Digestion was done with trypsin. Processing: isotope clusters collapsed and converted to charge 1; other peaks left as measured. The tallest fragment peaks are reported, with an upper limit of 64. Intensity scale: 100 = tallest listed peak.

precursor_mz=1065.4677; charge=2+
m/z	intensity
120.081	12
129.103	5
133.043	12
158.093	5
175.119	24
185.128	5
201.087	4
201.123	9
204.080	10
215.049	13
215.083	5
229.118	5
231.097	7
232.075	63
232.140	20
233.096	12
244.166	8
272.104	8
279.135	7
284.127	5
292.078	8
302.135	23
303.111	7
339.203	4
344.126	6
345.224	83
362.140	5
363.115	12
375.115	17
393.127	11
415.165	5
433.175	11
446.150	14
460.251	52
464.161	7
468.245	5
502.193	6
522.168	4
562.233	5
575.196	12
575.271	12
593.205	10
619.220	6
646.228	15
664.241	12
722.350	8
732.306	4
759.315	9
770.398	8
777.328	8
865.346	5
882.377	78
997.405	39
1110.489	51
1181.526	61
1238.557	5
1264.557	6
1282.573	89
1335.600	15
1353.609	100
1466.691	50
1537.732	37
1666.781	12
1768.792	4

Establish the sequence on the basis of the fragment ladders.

With m/z 1065.4677 and charge 2+, the precursor has a neutral mass of 2128.921 Da.

y ions in order from the C-terminus, measured from water plus a proton (19.018):
y1 175.119: +156.101 = R
y2 232.140: +57.021 = G
y3 345.224: +113.084 = L/I
y4 460.251: +115.027 = D
y6 722.350: +262.099 = a gap that could be D + F, or M + M
y7 882.377: +160.027 = C(+57.02)
y8 997.405: +115.028 = D
y9 1110.489: +113.084 = L/I
y10 1181.526: +71.037 = A
y11 1282.573: +101.047 = T
y12 1353.609: +71.036 = A
y13 1466.691: +113.082 = L/I
y14 1537.732: +71.041 = A
y15 1666.781: +129.049 = E
What remains between the final y ion and the whole peptide (MH+)? 463.15 = a stretch of undetermined residues

In the b series, reading runs from the N-terminus and begins at a proton (1.007):
b2 232.075: +231.068 = a gap that could be A + C(+57.02)
b3 363.115: +131.040 = M
b4 464.161: +101.046 = T
b5 593.205: +129.044 = E
b6 664.241: +71.036 = A
b7 777.328: +113.087 = L/I

Putting the steps together: [231.068]MTEALATALDC[+57.0215][262.099]DLGR. This is not a full sequence. Each L may be isoleucine.

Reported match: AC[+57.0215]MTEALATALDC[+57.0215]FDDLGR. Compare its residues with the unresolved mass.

AC[+57.0215] accounts for the 231.068 gap (calc. 231.068).
FD accounts for the 262.099 gap (calc. 262.095).
Calculated mass 2128.923 Da; observed 2128.921 Da.

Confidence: 0.99
Annotation: 175.12 = y1 +R, 232.14 = y2 +G, 345.22 = y3 +L, 460.25 = y4 +D, 722.35 = y6 +FD, 882.38 = y7 +C[+57.0215], 997.41 = y8 +D, 1110.49 = y9 +L, 1181.53 = y10 +A, 1282.57 = y11 +T, 1353.61 = y12 +A, 1466.69 = y13 +L, 1537.73 = y14 +A, 1666.78 = y15 +E, 232.08 = b2 +AC[+57.0215], 363.12 = b3 +M, 464.16 = b4 +T, 593.21 = b5 +E, 664.24 = b6 +A, 777.33 = b7 +L, 158.09 = y1-NH3, 865.35 = y7-NH3, 1264.56 = y11-H2O, 1335.60 = y12-H2O, 446.15 = b4-H2O, 575.20 = b5-H2O, 646.23 = b6-H2O, 759.32 = b7-H2O, 204.08 = a2, 185.13 = internal AL, 201.09 = internal EA, 201.12 = internal LD-CO, 215.08 = internal MT-H2O, 229.12 = internal LD, 231.10 = internal TE, 233.10 = internal MT, 284.13 = internal TEA-H2O, 292.08 = internal C[+57.0215]M, 302.14 = internal TEA, 344.13 = internal MTE-H2O, 362.14 = internal MTE, 375.12 = internal C[+57.0215]MT-H2O, 393.13 = internal C[+57.0215]MT, 433.18 = internal MTEA, 522.17 = internal C[+57.0215]MTE, 120.08 = immonium F, 133.04 = immonium C(cam)